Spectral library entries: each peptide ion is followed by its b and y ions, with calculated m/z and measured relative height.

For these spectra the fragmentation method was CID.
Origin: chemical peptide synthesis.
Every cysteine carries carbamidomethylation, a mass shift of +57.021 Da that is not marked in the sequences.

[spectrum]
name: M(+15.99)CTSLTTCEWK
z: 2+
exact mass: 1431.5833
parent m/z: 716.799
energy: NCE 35
m/e       Intensity ion
308.073   38.6      b2
333.192   15.0      y2
362.160   0.8       y5^2
409.121   14.0      b3
462.235   9.6       y3
469.226   0.5       y7^2
496.153   5.3       b4
512.742   2.4       y8^2
563.266   1.6       y9^2
609.237   11.3      b5
622.265   25.3      y4
710.285   3.9       b6
723.313   23.5      y5
811.332   2.2       b7
824.361   100.0     y6
937.445   31.1      y7
971.363   1.7       b8
1024.477  68.8      y8
1100.406  9.4       b9
1125.525  68.3      y9
1285.555  5.0       y10
1286.485  13.0      b10

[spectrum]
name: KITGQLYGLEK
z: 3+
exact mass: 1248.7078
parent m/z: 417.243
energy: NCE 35
m/e       Intensity ion
138.581   0.1       y2^2
147.113   3.2       y1
172.121   0.1       b3^2
195.123   0.8       y3^2
223.634   4.6       y4^2
242.186   8.5       b2
264.661   29.0      b5^2
276.155   3.9       y2
305.166   58.7      y5^2
321.203   46.8      b6^2
343.234   7.2       b3
361.708   29.0      y6^2
389.239   36.9      y3
400.255   13.4      b4
402.734   54.9      b7^2
431.245   4.2       b8^2
446.261   92.9      y4
454.248   4.9       y8^2
487.787   3.8       b9^2
504.772   8.5       y9^2
528.314   70.7      b5
552.308   9.8       b10^2
561.314   3.4       y10^2
609.324   100.0     y5
641.398   42.7      b6
722.408   31.9      y6
804.461   1.5       b7
861.483   0.4       b8
907.488   0.2       y8

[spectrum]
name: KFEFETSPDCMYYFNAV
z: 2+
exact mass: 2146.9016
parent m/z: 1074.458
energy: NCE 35
m/e       Intensity ion
303.166   0.1       y3
405.213   1.5       b3
450.235   2.6       y4
483.732   0.2       b8^2
541.245   0.7       b9^2
552.282   2.0       b4
613.298   2.6       y5
621.261   0.6       b10^2
681.324   3.5       b5
686.781   1.0       b11^2
768.313   1.3       b12^2
776.361   2.7       y6
782.372   7.1       b6
849.844   2.9       b13^2
869.404   21.5      b7
907.402   4.9       y7
923.379   3.4       b14^2
966.457   100.0     b8
980.400   11.7      b15^2
1015.919  45.7      b16^2
1081.484  0.7       b9
1182.459  96.9      y9
1241.514  2.4       b10
1279.512  18.9      y10
1366.544  6.6       y11
1372.555  6.4       b11
1467.592  3.4       y12
1535.618  11.2      b12
1596.635  2.3       y13
1698.682  10.7      b13
1743.703  1.5       y14
1845.750  4.6       b14
1872.745  0.5       y15

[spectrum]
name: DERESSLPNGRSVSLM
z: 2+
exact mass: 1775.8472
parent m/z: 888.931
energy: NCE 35
m/e       Intensity ion
263.142   0.1       y2
350.174   0.2       y3
401.178   0.7       b3
432.224   0.1       y8^2
449.243   0.1       y4
530.221   0.8       b4
536.275   0.4       y5
537.292   0.4       y10^2
543.247   0.3       b10^2
617.253   0.5       b5
621.297   1.9       b11^2
624.324   0.5       y12^2
664.813   0.8       b12^2
692.376   1.1       y6
704.285   1.2       b6
714.347   1.1       b13^2
749.397   2.2       y7
757.863   3.3       b14^2
766.896   17.3      y14^2
814.405   6.9       b15^2
817.369   5.1       b7
831.417   100.0     y15^2
863.440   0.7       y8
914.421   0.4       b8
960.493   7.8       y9
1028.464  1.0       b9
1073.577  1.9       y10
1085.486  0.5       b10
1160.609  1.5       y11
1241.587  0.3       b11
1247.641  3.2       y12
1328.619  0.1       b12
1376.684  2.0       y13
1514.719  0.1       b14
1532.785  0.1       y14

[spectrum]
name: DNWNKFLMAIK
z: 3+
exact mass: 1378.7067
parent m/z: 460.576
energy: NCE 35
m/e       Intensity ion
147.113   5.1       y1
166.121   0.3       y3^2
230.077   13.5      b2
231.641   8.5       y4^2
260.197   10.5      y2
288.183   8.7       y5^2
329.651   7.1       b5^2
331.234   26.2      y3
361.717   8.9       y6^2
403.185   14.9      b6^2
416.156   6.0       b3
425.765   4.3       y7^2
459.727   0.1       b7^2
462.274   2.4       y4
482.786   14.0      y8^2
525.247   7.9       b8^2
530.199   2.1       b4
560.766   7.3       b9^2
575.359   100.0     y5
575.826   100.0     y9^2
617.308   5.0       b10^2
632.847   2.2       y10^2
658.294   7.7       b5
722.427   8.8       y6
805.363   18.9      b6
850.522   0.1       y7
918.447   5.1       b7
964.565   0.1       y8
1049.487  0.1       b8
1120.524  0.6       b9

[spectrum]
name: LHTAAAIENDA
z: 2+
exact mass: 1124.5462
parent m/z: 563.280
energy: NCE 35
m/e       Intensity ion
205.082   5.8       y2
251.150   2.3       b2
283.158   0.3       b6^2
319.125   12.3      y3
339.700   1.7       b7^2
352.198   1.6       b3
404.222   3.2       b8^2
423.235   3.8       b4
448.167   34.4      y4
461.243   5.6       b9^2
494.272   13.9      b5
506.738   0.7       y10^2
518.757   79.2      b10^2
565.309   0.2       b6
632.289   8.4       y6
678.393   100.0     b7
703.326   4.2       y7
774.363   1.2       y8
807.436   36.8      b8
875.411   1.4       y9
921.479   14.8      b9
1012.469  0.1       y10
1036.506  0.6       b10

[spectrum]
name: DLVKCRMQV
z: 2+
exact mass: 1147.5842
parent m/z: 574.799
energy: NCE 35
m/e       Intensity ion
229.118   3.5       b2
246.145   1.6       y2
267.147   0.5       y4^2
328.187   1.4       b3
347.162   1.2       y5^2
377.185   0.7       y3
386.710   1.6       b6^2
411.210   3.1       y6^2
452.231   6.0       b7^2
456.282   8.8       b4
516.260   100.0     b8^2
517.286   35.8      y8^2
533.286   6.3       y4
616.312   1.5       b5
693.317   4.6       y5
772.413   1.8       b6
821.412   2.9       y6
903.454   8.6       b7
920.480   2.3       y7
1031.512  3.1       b8
1033.565  0.8       y8

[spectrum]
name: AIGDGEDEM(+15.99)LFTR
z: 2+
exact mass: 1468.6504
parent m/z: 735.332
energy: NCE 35
m/e       Intensity ion
242.150   1.8       b3
276.167   19.4      y2
357.177   9.8       b4
414.198   5.9       b5
423.235   31.4      y3
464.216   2.5       y7^2
528.737   1.5       y8^2
536.319   22.1      y4
543.241   7.6       b6
557.248   9.4       y9^2
614.761   6.8       y10^2
643.272   100.0     y11^2
658.268   10.6      b7
683.354   23.7      y5
699.814   18.8      y12^2
787.310   4.0       b8
812.397   19.1      y6
927.424   49.5      y7
934.346   9.6       b9
1047.430  12.8      b10
1056.467  8.4       y8
1113.488  32.1      y9
1194.498  24.6      b11
1228.515  9.9       y10
1285.536  44.4      y11
1295.546  11.0      b12